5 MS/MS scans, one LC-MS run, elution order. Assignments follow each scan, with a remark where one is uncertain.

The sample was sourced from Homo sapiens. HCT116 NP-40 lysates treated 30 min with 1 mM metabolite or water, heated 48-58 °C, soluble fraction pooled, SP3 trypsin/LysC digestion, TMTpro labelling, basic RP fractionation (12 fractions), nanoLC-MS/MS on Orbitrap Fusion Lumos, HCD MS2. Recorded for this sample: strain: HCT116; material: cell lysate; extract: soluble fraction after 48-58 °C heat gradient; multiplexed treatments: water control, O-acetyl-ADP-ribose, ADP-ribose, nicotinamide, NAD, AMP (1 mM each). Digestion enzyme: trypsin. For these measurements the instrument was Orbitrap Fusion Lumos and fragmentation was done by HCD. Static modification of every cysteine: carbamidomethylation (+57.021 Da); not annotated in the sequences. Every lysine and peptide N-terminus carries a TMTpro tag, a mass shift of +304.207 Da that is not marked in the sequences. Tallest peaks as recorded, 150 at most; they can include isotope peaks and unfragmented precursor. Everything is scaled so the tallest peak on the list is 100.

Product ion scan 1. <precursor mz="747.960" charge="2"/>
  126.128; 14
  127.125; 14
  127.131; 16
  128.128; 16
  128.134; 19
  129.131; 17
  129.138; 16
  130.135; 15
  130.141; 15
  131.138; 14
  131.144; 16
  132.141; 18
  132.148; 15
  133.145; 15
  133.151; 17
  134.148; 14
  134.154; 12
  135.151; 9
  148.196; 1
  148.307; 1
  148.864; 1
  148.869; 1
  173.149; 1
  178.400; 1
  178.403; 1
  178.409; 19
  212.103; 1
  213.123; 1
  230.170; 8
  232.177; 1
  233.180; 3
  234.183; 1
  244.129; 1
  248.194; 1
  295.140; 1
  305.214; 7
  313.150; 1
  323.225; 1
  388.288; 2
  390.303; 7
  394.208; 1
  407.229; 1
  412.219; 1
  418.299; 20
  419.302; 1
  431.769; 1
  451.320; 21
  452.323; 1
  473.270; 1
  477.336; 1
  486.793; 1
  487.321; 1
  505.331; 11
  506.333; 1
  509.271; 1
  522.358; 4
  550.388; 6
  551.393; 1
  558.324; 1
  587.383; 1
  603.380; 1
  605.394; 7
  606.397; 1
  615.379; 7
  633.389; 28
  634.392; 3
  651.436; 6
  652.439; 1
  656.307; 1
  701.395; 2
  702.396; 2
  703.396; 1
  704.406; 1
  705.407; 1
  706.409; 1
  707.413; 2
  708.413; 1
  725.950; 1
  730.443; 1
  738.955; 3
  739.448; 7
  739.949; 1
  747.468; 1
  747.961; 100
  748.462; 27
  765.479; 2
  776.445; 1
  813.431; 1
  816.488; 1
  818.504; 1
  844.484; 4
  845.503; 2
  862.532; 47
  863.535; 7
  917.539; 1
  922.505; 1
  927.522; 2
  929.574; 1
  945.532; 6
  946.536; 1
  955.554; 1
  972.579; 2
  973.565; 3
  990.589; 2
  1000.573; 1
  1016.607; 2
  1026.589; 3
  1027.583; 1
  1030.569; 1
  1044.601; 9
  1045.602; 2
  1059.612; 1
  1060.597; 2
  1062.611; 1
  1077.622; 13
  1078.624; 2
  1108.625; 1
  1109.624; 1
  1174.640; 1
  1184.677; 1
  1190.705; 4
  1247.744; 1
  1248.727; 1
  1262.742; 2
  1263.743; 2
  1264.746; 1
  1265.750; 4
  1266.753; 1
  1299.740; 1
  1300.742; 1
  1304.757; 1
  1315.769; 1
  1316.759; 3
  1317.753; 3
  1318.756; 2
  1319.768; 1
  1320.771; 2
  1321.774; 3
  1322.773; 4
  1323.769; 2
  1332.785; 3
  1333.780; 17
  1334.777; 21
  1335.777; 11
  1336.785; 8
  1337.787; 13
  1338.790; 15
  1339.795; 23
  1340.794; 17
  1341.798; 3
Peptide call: LSQPNTVK
Estimated confidence: 99%
Competing matches: n/a
Fragment assignments: 126.128 reporter | 127.125 reporter | 127.131 reporter | 128.128 reporter | 128.134 reporter | 129.131 reporter | 129.138 reporter | 130.135 reporter | 130.141 reporter | 131.138 reporter | 131.144 reporter | 132.141 reporter | 132.148 reporter | 133.145 reporter | 133.151 reporter | 134.148 reporter | 134.154 reporter | 135.151 reporter | 212.103 int(PN) | 295.140 int(SQP-18) | 305.214 tag ion | 313.150 int(SQP) | 390.303 a1 | 412.219 int(PNTV) | 418.299 b1 | 419.302 b1 isotope | 431.769 y5^2+ | 451.320 y1 | 452.323 y1 isotope | 477.336 a2 | 486.793 y6-18^2+ | 487.321 b2-18 | 505.331 b2 | 506.333 b2 isotope | 550.388 y2 | 551.393 y2 isotope | 605.394 a3 | 606.397 a3 isotope | 615.379 b3-18 | 633.389 b3 | 634.392 b3 isotope | 651.436 y3 | 652.439 y3 isotope | 730.443 b4 | 738.955 precursor-18^2+ | 739.448 precursor-17^2+ | 739.949 precursor-17^2+ isotope | 747.468 y4-18 | 747.961 precursor^2+ | 748.462 precursor^2+ isotope | 765.479 y4 | 816.488 a5 | 844.484 b5 | 845.503 y5-17 | 862.532 y5 | 863.535 y5 isotope | 917.539 a6 | 927.522 b6-18 | 945.532 b6 | 946.536 b6 isotope | 972.579 y6-18 | 973.565 y6-17 | 990.589 y6 | 1016.607 a7 | 1026.589 b7-18 | 1044.601 b7 | 1045.602 b7 isotope | 1059.612 y7-18 | 1060.597 y7-17 | 1077.622 y7 | 1078.624 y7 isotope

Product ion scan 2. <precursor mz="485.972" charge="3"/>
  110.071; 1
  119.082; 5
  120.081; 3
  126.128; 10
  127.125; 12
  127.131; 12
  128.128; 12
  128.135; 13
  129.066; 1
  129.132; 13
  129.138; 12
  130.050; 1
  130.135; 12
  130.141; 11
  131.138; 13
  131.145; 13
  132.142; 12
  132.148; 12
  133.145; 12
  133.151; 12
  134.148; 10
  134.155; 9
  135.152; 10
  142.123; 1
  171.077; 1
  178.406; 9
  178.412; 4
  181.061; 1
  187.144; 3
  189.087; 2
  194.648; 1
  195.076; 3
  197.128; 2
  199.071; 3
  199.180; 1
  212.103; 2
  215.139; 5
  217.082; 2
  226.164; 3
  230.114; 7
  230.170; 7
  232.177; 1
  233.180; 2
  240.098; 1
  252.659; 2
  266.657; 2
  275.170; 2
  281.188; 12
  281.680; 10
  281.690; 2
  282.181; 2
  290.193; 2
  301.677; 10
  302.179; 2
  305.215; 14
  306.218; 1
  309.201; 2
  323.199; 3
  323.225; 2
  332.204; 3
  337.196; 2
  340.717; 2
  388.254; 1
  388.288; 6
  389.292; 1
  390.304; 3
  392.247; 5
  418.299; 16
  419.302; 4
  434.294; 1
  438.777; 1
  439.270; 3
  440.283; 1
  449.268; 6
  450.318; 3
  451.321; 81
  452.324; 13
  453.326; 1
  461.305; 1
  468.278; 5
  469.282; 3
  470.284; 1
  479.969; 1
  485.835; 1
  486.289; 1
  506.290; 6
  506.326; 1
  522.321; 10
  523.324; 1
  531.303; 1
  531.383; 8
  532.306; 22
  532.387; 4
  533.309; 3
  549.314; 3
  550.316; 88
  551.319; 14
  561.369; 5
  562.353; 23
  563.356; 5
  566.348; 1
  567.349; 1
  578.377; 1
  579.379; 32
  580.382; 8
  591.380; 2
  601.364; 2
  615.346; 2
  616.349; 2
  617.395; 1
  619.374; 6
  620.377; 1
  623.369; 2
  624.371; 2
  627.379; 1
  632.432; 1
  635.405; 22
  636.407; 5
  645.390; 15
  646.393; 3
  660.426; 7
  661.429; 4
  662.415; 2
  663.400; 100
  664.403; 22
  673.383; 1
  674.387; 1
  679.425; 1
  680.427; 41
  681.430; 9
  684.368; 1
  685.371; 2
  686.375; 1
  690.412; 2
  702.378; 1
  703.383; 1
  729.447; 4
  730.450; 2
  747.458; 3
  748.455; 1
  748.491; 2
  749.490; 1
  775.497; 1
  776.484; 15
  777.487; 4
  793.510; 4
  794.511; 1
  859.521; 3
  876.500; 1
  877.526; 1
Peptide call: SGTIITQK
Estimated confidence: 99%
Competing matches: n/a
Fragment assignments: 126.128 reporter | 127.125 reporter | 127.131 reporter | 128.128 reporter | 128.135 reporter | 129.132 reporter | 129.138 reporter | 130.135 reporter | 130.141 reporter | 131.138 reporter | 131.145 reporter | 132.142 reporter | 132.148 reporter | 133.145 reporter | 133.151 reporter | 134.148 reporter | 134.155 reporter | 135.152 reporter | 187.144 int(TI-28) | 197.128 int(TI-18) | 212.103 int(TQ-18) | 215.139 int(TI) | 226.164 y1^2+ | 230.114 int(TQ) | 281.680 y2-17^2+ | 282.181 y2-17^2+ isotope | 290.193 y2^2+ | 305.215 tag ion | 306.218 tag ion isotope | 332.204 y3-17^2+ | 340.717 y3^2+ | 388.254 y4-18^2+ | 392.247 b1 | 434.294 y1-17 | 449.268 b2 | 451.321 y1 | 452.324 y1 isotope | 453.326 y1 2nd isotope | 479.969 precursor-18^3+ | 522.321 a3 | 523.324 a3 isotope | 532.306 b3-18 | 533.309 b3-18 isotope | 550.316 b3 | 551.319 b3 isotope | 561.369 y2-18 | 562.353 y2-17 | 563.356 y2-17 isotope | 579.379 y2 | 580.382 y2 isotope | 635.405 a4 | 636.407 a4 isotope | 645.390 b4-18 | 646.393 b4-18 isotope | 662.415 y3-18 | 663.400 b4 | 664.403 b4 isotope | 680.427 y3 | 681.430 y3 isotope | 748.491 a5 | 749.490 a5 isotope | 775.497 y4-18 | 776.484 b5 | 777.487 b5 isotope | 793.510 y4 | 794.511 y4 isotope | 859.521 b6-18 | 877.526 b6

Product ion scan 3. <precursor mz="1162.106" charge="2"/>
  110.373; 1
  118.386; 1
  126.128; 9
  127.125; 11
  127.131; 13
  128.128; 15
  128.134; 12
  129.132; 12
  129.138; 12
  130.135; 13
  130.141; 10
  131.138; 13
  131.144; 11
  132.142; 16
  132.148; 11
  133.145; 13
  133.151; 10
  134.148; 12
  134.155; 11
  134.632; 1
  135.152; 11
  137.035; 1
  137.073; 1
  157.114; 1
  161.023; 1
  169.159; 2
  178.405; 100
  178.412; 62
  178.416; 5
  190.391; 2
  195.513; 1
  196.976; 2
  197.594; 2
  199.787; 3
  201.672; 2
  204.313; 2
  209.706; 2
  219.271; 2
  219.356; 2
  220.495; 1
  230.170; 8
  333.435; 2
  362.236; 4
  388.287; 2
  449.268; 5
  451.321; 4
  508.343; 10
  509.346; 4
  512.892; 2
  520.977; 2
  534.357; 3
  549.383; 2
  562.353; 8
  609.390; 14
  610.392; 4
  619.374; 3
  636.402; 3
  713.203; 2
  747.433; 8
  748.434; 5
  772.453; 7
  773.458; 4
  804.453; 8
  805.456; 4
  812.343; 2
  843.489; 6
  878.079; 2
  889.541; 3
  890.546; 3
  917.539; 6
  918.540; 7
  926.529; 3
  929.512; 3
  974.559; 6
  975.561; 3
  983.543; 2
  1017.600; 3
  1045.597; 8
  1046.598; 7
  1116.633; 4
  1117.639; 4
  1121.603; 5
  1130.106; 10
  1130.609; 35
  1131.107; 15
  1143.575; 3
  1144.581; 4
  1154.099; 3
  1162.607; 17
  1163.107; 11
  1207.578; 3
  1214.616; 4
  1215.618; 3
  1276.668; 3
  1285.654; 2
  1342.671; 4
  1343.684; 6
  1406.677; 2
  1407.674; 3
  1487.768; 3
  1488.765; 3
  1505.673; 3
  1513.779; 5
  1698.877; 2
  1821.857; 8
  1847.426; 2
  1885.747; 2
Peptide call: GSLGQGLGAACGM(+15.99)AYTGK
Estimated confidence: 99%
Competing matches: n/a
Fragment assignments: 126.128 reporter | 127.125 reporter | 127.131 reporter | 128.128 reporter | 128.134 reporter | 129.132 reporter | 129.138 reporter | 130.135 reporter | 130.141 reporter | 131.138 reporter | 131.144 reporter | 132.142 reporter | 132.148 reporter | 133.145 reporter | 133.151 reporter | 134.148 reporter | 134.155 reporter | 135.152 reporter | 362.236 b1 | 449.268 b2 | 451.321 y1 | 508.343 y2 | 509.346 y2 isotope | 534.357 a3 | 562.353 b3 | 609.390 y3 | 610.392 y3 isotope | 619.374 b4 | 747.433 b5 | 748.434 b5 isotope | 772.453 y4 | 773.458 y4 isotope | 804.453 b6 | 805.456 b6 isotope | 843.489 y5 | 889.541 a7 | 890.546 a7 isotope | 917.539 b7 | 918.540 b7 isotope | 926.529 y6-64 | 974.559 b8 | 975.561 b8 isotope | 983.543 y7-64 | 1017.600 a9 | 1045.597 b9 | 1046.598 b9 isotope | 1116.633 b10 | 1117.639 b10 isotope | 1130.106 precursor-64^2+ | 1143.575 y8-64 | 1144.581 y8-64 isotope | 1207.578 y8 | 1214.616 y9-64 | 1215.618 y9-64 isotope | 1276.668 b11 | 1285.654 y10-64 | 1342.671 y11-64 | 1343.684 y11-64 isotope | 1406.677 y11 | 1407.674 y11 isotope | 1487.768 b14-64 | 1488.765 b14-64 isotope

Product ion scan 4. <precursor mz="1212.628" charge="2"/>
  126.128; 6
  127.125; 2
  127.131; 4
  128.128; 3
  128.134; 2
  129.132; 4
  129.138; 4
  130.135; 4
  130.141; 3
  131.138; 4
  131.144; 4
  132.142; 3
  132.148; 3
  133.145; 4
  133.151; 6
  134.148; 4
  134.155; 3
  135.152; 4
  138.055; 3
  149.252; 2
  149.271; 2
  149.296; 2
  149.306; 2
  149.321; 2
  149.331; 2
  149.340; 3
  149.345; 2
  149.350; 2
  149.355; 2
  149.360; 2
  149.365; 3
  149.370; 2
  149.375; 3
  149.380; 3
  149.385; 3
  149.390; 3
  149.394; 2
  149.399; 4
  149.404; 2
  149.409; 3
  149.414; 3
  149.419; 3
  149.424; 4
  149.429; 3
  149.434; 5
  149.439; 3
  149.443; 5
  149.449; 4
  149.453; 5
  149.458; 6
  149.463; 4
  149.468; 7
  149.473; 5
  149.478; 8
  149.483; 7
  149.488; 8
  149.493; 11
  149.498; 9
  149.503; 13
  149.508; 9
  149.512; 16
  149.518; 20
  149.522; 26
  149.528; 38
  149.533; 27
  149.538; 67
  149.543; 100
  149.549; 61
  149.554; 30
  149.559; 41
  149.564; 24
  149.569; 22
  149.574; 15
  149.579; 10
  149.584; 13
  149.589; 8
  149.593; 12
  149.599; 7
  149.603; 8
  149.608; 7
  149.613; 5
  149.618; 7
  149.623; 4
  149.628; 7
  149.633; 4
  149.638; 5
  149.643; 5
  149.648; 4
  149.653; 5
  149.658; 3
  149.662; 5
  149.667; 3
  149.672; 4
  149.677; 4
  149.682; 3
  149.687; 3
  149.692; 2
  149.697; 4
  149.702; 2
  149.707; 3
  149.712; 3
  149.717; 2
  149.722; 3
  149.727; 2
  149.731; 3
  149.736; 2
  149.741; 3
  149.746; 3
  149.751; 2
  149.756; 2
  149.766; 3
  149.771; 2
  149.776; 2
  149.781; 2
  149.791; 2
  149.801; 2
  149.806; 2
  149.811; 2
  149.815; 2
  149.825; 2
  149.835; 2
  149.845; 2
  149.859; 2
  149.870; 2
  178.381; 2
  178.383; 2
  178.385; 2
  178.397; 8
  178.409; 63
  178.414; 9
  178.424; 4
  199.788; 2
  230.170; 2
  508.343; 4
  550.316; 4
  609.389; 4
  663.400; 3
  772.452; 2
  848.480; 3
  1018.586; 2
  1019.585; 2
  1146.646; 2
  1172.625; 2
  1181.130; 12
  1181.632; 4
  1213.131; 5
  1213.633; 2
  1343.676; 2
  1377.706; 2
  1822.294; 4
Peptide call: TGSLGQGLGAACGM(+15.99)AYTGK
Estimated confidence: 45%
Competing matches: other (confidence 55%)
Fragment assignments: 126.128 reporter | 127.125 reporter | 127.131 reporter | 128.128 reporter | 128.134 reporter | 129.132 reporter | 129.138 reporter | 130.135 reporter | 130.141 reporter | 131.138 reporter | 131.144 reporter | 132.142 reporter | 132.148 reporter | 133.145 reporter | 133.151 reporter | 134.148 reporter | 134.155 reporter | 135.152 reporter | 508.343 y2 | 550.316 b3 | 609.389 y3 | 663.400 b4 | 772.452 y4 | 848.480 b6 | 1018.586 b8 | 1019.585 b8 isotope | 1146.646 b10 | 1377.706 b12

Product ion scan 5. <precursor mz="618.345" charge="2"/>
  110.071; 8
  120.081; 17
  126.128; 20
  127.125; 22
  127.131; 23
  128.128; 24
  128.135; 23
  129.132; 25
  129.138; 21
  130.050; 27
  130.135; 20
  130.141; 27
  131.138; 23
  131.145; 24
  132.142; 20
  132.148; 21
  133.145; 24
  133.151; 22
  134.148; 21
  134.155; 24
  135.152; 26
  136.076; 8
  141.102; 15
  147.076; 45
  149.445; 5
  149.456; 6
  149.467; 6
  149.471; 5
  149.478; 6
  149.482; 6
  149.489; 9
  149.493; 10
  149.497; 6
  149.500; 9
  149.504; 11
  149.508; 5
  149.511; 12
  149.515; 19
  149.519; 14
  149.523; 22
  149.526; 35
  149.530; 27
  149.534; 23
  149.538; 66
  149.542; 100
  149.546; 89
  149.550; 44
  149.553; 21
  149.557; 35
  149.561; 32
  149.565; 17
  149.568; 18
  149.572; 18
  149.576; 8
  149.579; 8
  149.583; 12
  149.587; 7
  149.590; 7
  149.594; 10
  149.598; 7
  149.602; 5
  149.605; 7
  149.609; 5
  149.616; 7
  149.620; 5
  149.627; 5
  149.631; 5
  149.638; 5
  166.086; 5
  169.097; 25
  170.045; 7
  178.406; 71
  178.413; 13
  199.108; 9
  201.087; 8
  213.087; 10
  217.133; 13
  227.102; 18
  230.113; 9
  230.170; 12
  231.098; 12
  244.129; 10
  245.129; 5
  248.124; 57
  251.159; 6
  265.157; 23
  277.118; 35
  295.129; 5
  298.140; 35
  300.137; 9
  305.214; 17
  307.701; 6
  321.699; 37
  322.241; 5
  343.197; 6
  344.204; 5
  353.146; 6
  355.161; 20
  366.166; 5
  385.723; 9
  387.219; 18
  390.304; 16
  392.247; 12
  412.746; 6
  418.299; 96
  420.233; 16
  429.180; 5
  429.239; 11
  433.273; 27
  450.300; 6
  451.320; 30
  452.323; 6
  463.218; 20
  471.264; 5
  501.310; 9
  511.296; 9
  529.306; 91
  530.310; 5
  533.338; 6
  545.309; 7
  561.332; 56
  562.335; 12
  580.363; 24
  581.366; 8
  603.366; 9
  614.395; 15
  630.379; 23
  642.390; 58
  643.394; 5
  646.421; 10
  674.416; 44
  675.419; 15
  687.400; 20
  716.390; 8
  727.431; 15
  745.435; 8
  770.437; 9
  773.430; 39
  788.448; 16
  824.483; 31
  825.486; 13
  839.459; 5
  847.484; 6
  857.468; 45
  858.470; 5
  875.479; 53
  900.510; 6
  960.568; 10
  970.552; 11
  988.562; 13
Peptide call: LPDGTSLTQ
Estimated confidence: 99%
Competing matches: n/a
Fragment assignments: 126.128 reporter | 127.125 reporter | 127.131 reporter | 128.128 reporter | 128.135 reporter | 129.132 reporter | 129.138 reporter | 130.135 reporter | 130.141 reporter | 131.138 reporter | 131.145 reporter | 132.142 reporter | 132.148 reporter | 133.145 reporter | 133.151 reporter | 134.148 reporter | 134.155 reporter | 135.152 reporter | 147.076 y1 | 230.113 y2-18 | 231.098 y2-17 | 248.124 y2 | 305.214 tag ion | 343.197 y3-18 | 390.304 a1 | 418.299 b1 | 630.379 b3 | 687.400 b4 | 770.437 b5-18 | 788.448 b5 | 847.484 a6 | 857.468 b6-18 | 858.470 b6-18 isotope | 875.479 b6 | 960.568 a7 | 970.552 b7-18 | 988.562 b7